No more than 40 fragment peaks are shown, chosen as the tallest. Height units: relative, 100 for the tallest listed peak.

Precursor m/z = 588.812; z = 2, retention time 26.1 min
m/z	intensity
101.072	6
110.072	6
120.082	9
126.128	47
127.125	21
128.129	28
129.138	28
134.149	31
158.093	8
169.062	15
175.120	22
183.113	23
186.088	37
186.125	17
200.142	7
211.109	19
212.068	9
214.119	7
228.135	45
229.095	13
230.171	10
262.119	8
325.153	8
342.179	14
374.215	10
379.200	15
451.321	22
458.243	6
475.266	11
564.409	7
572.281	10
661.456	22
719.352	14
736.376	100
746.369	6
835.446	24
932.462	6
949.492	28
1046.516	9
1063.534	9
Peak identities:
175.12 y1 +R
374.22 y3 +QA
475.27 y4 +T
736.38 y6 +FN
835.45 y7 +V
949.49 y8 +N
1063.53 y9 +N
228.14 b2 +LN
342.18 b3 +N
158.09 y1-NH3
572.28 y5-NH3
719.35 y6-NH3
932.46 y8-NH3
211.11 b2-NH3
325.15 b3-NH3
200.14 a2
186.13 internal-NV-CO
214.12 internal-NV
229.10 internal-NN
262.12 internal-FN
101.07 imm. Q
120.08 imm. F
Interpretation: LNNVFNTQAR 0.99
Modified residues: none
Chemical formula: C50H81N17O16
Matched intensity: 54%
Species: Mus musculus
Neutral mass: 1175.609 Da

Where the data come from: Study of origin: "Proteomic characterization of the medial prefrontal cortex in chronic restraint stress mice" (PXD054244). The sample was sourced from Mus musculus. Recorded for this sample: material: medial prefrontal cortex. The proteins had been digested by trypsin. Source instrument: Orbitrap Fusion Lumos.